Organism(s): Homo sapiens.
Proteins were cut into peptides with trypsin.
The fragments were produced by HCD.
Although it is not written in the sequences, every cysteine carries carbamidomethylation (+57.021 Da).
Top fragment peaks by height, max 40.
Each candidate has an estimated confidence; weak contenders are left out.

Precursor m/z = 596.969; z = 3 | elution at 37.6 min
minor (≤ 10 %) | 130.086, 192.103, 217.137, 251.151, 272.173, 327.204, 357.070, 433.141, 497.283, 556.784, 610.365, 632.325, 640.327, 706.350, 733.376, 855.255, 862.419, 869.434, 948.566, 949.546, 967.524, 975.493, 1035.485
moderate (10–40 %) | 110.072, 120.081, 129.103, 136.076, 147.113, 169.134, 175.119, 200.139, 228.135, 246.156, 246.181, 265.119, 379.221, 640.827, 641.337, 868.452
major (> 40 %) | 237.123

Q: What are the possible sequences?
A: TYIMPAHLQ[+0.9840]TGVDDVK (confidence 99%)

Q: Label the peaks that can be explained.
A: 110.072 [H immonium], 129.103 [y1-H2O], 130.086 [y1-NH3], 136.076 [Y immonium], 147.113 [y1], 237.123 [a2], 246.181 [y2], 251.151 [int HL], 265.119 [b2], 556.784 [y10++], 632.325 [y6], 640.827 [y12++], 706.350 [y13++], 733.376 [y7], 862.419 [y8], 975.493 [y9]